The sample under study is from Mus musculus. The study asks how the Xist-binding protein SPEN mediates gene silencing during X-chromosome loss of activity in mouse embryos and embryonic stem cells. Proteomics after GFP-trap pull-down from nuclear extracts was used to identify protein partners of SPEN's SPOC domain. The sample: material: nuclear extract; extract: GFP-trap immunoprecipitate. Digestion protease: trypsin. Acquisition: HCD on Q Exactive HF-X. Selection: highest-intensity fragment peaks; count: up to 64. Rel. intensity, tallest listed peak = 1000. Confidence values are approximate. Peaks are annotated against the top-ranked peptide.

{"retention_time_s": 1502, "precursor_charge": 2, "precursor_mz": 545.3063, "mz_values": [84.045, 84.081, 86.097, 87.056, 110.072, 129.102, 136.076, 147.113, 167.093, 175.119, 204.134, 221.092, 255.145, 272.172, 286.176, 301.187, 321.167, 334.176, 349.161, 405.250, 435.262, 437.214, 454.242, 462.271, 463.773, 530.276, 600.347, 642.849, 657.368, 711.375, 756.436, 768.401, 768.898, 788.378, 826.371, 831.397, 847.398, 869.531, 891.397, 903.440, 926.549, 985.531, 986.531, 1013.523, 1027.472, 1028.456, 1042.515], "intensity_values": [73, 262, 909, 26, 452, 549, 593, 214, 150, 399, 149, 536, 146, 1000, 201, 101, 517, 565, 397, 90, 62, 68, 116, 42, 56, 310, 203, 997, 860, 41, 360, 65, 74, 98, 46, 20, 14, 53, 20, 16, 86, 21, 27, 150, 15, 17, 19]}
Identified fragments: 147.113 = y1 +K | 204.134 = y2 +G | 600.347 = y6 | 657.368 = y7 +G | 756.436 = y8 +V | 435.262 = y9(2+) +L | 926.549 = y10 +G | 463.773 = y10(2+) | 221.092 = b2 +YG | 334.176 = b3 +L | 129.102 = y1-H2O | 454.242 = int. PNGKG | 84.081 = immonium K-NH3 | 86.097 = immonium L/I | 87.056 = immonium N | 136.076 = immonium Y
Hits:
* YGLVGPNGKGK (prob. 99%)
Modifications: none; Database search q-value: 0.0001; Protein match: ATP-binding cassette sub-family F member 1 (Abcf1, Q6P542); Protein positions: 324-334; Residues whose order the peaks leave open: P6-K9